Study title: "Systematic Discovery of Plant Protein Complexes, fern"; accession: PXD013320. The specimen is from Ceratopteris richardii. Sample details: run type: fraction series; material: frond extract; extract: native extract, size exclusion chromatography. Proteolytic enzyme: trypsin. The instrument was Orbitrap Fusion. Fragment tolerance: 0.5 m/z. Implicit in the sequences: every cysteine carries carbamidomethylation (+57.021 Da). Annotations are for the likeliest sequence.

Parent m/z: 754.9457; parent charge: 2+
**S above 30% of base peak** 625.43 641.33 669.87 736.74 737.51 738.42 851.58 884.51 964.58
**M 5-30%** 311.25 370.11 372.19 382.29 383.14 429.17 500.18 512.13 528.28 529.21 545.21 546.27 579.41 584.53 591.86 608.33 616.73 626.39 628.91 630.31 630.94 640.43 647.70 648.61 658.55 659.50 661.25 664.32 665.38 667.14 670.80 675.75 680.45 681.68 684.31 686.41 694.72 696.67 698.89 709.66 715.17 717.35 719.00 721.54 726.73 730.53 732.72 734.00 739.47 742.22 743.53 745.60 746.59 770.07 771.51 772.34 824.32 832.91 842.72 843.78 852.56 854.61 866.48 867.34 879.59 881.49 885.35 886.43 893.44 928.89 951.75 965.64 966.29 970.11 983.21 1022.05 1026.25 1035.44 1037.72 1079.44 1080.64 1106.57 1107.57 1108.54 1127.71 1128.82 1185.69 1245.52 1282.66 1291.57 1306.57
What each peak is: {"y12++": 669.87, "y7+": 738.42, "y8+": 851.58, "y6+": 625.43, "y9+": 964.58, "b8+": 884.51, "b6-NH3+": 641.33, "y5+ or b5-NH3+": 528.28, "b8+ M+1": 885.35, "y8+ M+1": 852.56, "b7+": 771.51, "y7+ M+1": 739.47, "a6+": 630.31, "y6+ M+1": 626.39, "b6-H2O+": 640.43, "b5+": 545.21, "y9+ M+1": 965.64, "b8-H2O+": 866.48, "y6-NH3+": 608.33, "y10+": 1127.71, "b7+ M+1": 772.34, "y4+": 429.17, "b10+": 1080.64, "b4+": 382.29}
Candidates:
  LGPNYLLLPVNAPK | 99%
Modifications: none
Formula: C72H117N17O18
Calculated mass: 1507.8762 Da
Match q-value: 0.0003
Species: Ceratopteris richardii
Measured neutral mass: 1507.877 Da